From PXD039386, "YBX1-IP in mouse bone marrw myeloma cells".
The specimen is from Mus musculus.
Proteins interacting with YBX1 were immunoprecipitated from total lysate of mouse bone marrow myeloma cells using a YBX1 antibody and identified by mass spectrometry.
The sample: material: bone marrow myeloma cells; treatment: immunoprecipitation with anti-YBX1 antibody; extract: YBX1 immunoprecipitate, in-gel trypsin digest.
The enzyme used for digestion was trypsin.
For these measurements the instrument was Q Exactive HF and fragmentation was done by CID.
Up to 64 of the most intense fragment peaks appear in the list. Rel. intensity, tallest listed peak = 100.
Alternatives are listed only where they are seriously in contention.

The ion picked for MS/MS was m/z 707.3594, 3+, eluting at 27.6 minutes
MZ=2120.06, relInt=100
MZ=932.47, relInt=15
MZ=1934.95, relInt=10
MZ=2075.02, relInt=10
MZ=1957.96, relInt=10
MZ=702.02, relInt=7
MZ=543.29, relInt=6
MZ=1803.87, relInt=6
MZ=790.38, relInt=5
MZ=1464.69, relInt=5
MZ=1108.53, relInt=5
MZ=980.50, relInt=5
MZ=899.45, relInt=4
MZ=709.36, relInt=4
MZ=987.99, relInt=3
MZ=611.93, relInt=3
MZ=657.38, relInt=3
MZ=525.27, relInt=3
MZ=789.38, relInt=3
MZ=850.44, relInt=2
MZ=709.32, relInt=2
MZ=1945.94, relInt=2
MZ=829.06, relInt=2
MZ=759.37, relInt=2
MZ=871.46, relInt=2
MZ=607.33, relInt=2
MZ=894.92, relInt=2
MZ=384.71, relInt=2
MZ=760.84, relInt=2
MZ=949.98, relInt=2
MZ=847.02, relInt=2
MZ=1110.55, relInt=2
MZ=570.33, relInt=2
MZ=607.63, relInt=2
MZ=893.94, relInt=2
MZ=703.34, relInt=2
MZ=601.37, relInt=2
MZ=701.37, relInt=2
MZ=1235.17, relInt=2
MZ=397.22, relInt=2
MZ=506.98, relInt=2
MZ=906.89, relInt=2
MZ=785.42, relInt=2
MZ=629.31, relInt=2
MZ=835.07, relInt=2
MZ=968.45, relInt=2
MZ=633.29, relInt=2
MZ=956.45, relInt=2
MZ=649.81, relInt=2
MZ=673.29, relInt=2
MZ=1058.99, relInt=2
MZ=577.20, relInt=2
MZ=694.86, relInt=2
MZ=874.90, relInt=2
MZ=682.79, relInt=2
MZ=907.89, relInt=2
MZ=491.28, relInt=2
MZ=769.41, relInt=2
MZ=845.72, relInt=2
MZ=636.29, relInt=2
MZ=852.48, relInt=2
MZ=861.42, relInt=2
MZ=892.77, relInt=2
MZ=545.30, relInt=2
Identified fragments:
397.22 b4-H2O
525.27 b5-H2O
543.29 b5
570.33 y5-H2O
701.37 parent-H2O+++
785.42 b7
789.38 y13++
850.44 y7
871.46 a8
899.45 b8
932.47 y16++
1108.53 y9
1464.69 y12
1803.87 b15
1934.95 y17
2120.06 parent
Possible sequences:
1. K[Carbamidomethyl]AGTQIENIEEDFRDGLK: low, 55%
2. [Carbamidomethyl]-KAGTQIENIEEDFRDGLK: very low, 35%
3. anything else: very low, 10%
Source protein: Alpha-actinin-1 (Actn1, Q7TPR4) | Location: 47-64 | Species: Mus musculus